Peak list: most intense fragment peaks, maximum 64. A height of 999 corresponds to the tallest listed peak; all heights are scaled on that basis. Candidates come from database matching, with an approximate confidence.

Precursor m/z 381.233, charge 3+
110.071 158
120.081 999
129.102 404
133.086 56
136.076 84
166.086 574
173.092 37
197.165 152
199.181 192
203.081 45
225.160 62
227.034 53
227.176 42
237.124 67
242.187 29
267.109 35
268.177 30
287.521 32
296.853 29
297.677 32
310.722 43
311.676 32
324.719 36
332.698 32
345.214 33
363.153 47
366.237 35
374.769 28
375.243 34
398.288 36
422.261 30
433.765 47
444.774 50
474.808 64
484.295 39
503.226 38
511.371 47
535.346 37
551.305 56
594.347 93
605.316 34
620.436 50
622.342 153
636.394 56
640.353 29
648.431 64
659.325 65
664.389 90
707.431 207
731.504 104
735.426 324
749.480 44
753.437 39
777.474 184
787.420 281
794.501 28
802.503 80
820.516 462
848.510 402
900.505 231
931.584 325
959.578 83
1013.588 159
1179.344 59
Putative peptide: KLIKRHEAF
Posterior probability: 99%
Modifications: none
Bonds covered: 7 of 8
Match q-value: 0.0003
Measured neutral mass: 1140.677 Da
Order not fixed by the main ion series: H6-E7
Ion assignments: 166.086 [y1+]; 237.124 [y2+]; 503.226 [y4+]; 659.325 [y5+]; 787.420 [y6+]; 900.505 [y7+]; 1013.588 [y8+]; 242.187 [b2+]; 225.160 [b2-NH3+]; 444.774 [b7-NH3++]; 959.578 [b8-NH3+]; 398.288 [int(IKR)]; 422.261 [int(KRH)]; 511.371 [int(LIKR)]; 535.346 [int(IKRH)]; 551.305 [int(KRHE)]; 110.071 [imm H]; 120.081 [imm F]

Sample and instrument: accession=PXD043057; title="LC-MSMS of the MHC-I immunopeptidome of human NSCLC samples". The biological source of the sample is Homo sapiens. Experimental condition: material: lung tumor tissue; clinical group: non-small cell lung carcinoma; extract: MHC class I immunoprecipitation (W6/32), eluted peptides. No digest: the peptides were measured without adding a protease. MS/MS acquired on orbitrap.